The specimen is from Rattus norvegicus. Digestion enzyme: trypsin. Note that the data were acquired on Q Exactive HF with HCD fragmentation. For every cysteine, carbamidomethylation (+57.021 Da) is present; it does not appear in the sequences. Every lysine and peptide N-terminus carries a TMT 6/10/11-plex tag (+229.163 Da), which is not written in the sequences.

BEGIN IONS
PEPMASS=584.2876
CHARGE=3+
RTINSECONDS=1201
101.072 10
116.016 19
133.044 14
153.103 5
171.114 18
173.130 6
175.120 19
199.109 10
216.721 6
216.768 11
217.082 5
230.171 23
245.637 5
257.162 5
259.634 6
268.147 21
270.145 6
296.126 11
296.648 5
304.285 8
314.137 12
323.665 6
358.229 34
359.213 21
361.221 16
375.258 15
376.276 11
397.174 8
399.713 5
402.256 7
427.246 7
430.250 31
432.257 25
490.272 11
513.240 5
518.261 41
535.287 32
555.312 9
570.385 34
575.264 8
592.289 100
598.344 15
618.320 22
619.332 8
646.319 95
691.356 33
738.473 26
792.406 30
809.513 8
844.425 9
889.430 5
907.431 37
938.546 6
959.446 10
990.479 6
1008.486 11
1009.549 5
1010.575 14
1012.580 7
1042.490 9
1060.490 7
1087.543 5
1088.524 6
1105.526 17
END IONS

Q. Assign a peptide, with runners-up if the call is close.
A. QCQPTDTVCASVR
Estimated probability: 99%
Other contenders: none close

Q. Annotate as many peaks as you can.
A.
y1: 175.120
y3: 361.221
y4: 432.257
y5: 592.289
y5^2: 296.648
y6: 691.356
y7: 792.406
y8: 907.431
y9: 1008.486
y10: 1105.526
b1: 358.229
b2: 518.261
b3: 646.319
b5: 844.425
b6: 959.446
b7: 1060.490
y2-NH3: 257.162
y5-NH3: 575.264
y8-H2O: 889.430
y9-H2O: 990.479
b7-H2O: 1042.490
a2: 490.272
a3: 618.320
internal-PT-CO: 171.114
internal-PT: 199.109
internal-TD: 217.082
internal-PTD-H2O: 296.126
internal-PTD: 314.137
immonium Q: 101.072
immonium C(cam): 133.044
tag ion: 230.171

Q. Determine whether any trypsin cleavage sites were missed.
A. No, none.

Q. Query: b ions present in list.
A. b1, b2, b3, b5, b6 and b7.